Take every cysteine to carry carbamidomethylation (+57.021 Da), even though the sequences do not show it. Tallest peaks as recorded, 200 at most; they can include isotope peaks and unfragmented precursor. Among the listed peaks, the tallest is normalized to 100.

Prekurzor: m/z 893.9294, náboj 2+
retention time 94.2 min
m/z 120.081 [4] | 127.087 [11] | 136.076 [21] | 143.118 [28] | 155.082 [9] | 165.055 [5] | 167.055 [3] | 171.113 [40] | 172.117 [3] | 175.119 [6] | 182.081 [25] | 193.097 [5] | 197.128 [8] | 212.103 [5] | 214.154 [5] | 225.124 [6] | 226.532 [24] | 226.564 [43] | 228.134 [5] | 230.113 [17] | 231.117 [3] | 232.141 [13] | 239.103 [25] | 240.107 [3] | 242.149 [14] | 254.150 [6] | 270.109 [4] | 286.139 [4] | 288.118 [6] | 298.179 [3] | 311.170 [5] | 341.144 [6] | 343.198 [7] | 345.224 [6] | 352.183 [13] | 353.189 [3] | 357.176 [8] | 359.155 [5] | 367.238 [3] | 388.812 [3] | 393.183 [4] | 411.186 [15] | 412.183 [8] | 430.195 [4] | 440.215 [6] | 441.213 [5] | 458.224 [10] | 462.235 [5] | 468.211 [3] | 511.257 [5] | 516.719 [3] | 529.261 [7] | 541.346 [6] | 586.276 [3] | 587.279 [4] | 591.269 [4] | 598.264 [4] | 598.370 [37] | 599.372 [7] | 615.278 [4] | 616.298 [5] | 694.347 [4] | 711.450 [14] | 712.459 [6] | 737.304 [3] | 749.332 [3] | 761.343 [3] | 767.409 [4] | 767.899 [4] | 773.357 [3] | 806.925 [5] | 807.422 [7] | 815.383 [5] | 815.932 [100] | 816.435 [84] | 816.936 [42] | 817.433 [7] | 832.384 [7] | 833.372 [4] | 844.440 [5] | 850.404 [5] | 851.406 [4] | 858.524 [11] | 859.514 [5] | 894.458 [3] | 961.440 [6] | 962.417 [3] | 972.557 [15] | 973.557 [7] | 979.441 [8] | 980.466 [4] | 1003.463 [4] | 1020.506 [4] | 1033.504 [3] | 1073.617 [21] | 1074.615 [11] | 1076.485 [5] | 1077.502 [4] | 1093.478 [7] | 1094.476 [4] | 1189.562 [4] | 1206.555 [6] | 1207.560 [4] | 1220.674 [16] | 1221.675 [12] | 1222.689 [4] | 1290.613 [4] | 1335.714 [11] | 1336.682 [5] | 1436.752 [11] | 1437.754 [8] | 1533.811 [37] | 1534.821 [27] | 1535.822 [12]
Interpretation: AVADTASSFENLTQLGY (0.99)
Calculated mass: 1785.8421 Da | Intensity explained: 26% | From protein: 60S ribosomal protein L13a (FOMPIDRAFT_1022092, S8G0M7) | Position in protein: 184-200 | Measured neutral mass: 1785.844 Da | Residues whose order the peaks leave open: A1-V2, S8-F9, T13-Q14
Assignments: 171.113 [b2], 143.118 [a2], 182.081 [y1], 239.103 [y2], 136.076 [immonium Y], 242.149 [b3], 352.183 [y3], 458.224 [b5], 357.176 [b4], 979.441 [b10], 1093.478 [b11], 343.198 [internal LTQ], 529.261 [b6], 832.384 [b9-H2O], 288.118 [internal ADT], 1206.555 [b12], 440.215 [b5-H2O], 214.154 [a3], 359.155 [internal ADTA], 850.404 [b9], 462.235 [y4-H2O], 511.257 [b6-H2O], 616.298 [b7], 1094.476 [b11 M+1], 851.406 [b9 M+1], 1207.560 [b12 M+1], 270.109 [internal ADT-H2O], 286.139 [internal VAD], 120.081 [immonium F], 240.107 [y2 M+1], 353.189 [y3 M+1], 172.117 [b2 M+1]

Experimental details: The material is from Fomitopsis pinicola. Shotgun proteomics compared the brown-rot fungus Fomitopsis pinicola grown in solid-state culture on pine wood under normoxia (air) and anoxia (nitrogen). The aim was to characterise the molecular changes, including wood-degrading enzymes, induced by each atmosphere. Digestion of the proteins employed trypsin. MS/MS acquired on Orbitrap Exploris 480.